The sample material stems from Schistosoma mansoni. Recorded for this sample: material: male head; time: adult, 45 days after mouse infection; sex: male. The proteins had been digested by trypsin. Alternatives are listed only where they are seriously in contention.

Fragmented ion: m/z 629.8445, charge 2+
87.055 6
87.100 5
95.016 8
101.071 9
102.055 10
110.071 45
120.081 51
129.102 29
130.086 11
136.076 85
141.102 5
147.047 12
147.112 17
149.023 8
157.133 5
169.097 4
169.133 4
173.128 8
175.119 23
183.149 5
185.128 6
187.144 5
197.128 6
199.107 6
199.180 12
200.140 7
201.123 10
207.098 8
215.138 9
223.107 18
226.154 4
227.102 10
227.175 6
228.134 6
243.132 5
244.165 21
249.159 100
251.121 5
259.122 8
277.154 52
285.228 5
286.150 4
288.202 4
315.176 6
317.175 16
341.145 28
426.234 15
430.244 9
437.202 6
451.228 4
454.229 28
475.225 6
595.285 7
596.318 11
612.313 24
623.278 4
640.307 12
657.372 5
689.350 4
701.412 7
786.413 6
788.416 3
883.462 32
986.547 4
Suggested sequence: LYVPENLWPK - 0.99
Molecular formula: C62H91N13O15 | Mass error: -1.0 ppm | Backbone bonds with an ion: 7 of 9 | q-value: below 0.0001 | Order not shown by the fragments: L1-Y2, N6-L7
Fragment ions: a2 249.159 | Y immonium 136.076 | b2 277.154 | y7 883.462 | y1-18 129.102 | int. PEN 341.145 | int. PENL 454.229 | y2 244.165 | y1 147.112 | int. PENLW 640.307 | y1-17 130.086 | E immonium 102.055 | y3 430.244 | N immonium 87.055 | y6 786.413 | y5 657.372 | y2-18 226.154